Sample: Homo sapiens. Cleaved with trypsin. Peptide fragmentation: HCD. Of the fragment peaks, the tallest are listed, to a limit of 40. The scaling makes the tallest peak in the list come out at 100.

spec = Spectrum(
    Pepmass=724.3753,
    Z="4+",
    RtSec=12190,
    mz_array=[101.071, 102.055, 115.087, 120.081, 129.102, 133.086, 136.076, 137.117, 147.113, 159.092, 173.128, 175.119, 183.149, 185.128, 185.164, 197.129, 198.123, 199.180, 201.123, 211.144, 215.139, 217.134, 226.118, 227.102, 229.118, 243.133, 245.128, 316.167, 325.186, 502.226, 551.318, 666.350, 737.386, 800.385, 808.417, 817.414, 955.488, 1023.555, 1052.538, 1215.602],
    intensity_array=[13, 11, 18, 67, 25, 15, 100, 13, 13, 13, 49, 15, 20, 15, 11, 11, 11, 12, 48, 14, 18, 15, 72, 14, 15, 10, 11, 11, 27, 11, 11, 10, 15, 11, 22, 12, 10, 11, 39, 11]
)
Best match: TVLELM(ox)NPEAQLPQVYPFAADLYQK
Estimated confidence: 0.90
Modified residues: oxidation on M6
Error: +5.1 ppm
Explained intensity: 84%
Cleavages seen: 10 of 24
Protein match: Ras GTPase-activating-like protein IQGAP1 (IQGAP1, P46940)
Protein's organism: Homo sapiens
Order taken from the database: T1-V2, L3-N7, P8-V15, L22-Q24
Peak assignments:
  136.08 imm. Y
  226.12 int PQ
  120.08 imm. F
  173.13 a2
  201.12 b2
  1052.54 y9
  325.19 int PQV
  129.10 y1-H2O
  808.42 y7
  183.15 int LP-CO
  215.14 int LE-CO
  217.13 int PF-CO
  229.12 int DL
  737.39 y6
  211.14 int LP
  227.10 int PE
  101.07 imm. Q
  147.11 y1
  817.41 b7
  551.32 y4
  800.39 b7-NH3
  502.23 int PFAAD
  1215.60 y10
  198.12 int PQ-CO
  245.13 int PF
  102.06 imm. E
  316.17 int PFA
  666.35 y5
  243.13 int LE
  955.49 y8